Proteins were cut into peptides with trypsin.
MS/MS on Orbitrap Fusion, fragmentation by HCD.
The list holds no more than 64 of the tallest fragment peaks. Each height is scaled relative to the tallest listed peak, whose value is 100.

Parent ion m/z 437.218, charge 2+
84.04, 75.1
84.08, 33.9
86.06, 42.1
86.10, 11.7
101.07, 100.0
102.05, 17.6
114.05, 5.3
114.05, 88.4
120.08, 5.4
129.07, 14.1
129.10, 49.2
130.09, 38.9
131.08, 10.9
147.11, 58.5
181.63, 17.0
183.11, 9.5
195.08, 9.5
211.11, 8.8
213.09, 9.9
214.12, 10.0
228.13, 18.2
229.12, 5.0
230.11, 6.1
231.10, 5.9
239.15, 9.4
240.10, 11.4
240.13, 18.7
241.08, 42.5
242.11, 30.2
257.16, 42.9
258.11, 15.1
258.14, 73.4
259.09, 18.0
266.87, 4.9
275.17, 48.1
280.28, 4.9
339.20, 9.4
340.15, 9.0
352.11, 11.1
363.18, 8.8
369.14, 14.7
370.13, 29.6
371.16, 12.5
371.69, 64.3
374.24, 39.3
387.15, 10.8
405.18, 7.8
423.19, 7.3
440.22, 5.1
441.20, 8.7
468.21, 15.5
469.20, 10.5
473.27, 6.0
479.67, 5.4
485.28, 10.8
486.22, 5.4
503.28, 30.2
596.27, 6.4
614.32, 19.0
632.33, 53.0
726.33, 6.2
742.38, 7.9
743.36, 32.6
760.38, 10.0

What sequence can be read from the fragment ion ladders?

At charge 2+, a precursor m/z of 437.218 gives a neutral mass of 872.421 Da.

The y series goes from the C-terminus, and its starting value is water plus a proton (19.018):
y1 147.11: +128.09 = K
y2 275.17: +128.06 = Q
y3 374.24: +99.07 = V
y4 503.28: +129.04 = E
y5 632.33: +129.05 = E
y6 760.38: +128.05 = Q
MH+ exceeds the last y ion by 113.05, corresponding to A with the terminal +42.01

b-ion ladder, read starting at the N-terminus, from a single proton (1.007):
b1 114.05: +113.04 = A with the terminal +42.01
b2 242.11: +128.06 = Q
b3 371.16: +129.05 = E

Record: peptide [Acetyl]-AQEEVQK, matched; mass 872.424 Da, calculated.

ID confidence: firm
Peak labels: y1 147.11, y2 275.17, y3 374.24, y4 503.28, y5 632.33, y6 760.38, b1 114.05, b2 242.11, b3 371.16, y1-H2O 129.10, y1-NH3 130.09, y2-H2O 257.16, y2-NH3 258.14, y4-H2O 485.28, y5-H2O 614.32, y6-H2O 742.38, y6-NH3 743.36, y6-H2O++ 371.69, a1 86.06, a2 214.12, int EV-H2O 211.11, int VQ 228.13, int EV 229.12, int QE-CO 230.11, int EE-CO 231.10, int QE-H2O 240.10, int EE-H2O 241.08, int QE 258.11, int EE 259.09, int QEE-H2O 369.14, int QEE 387.15, int QEEV 486.22, Imm-E-H2O 84.04, Imm-K-NH3 84.08, Imm-Q 101.07, Imm-E 102.05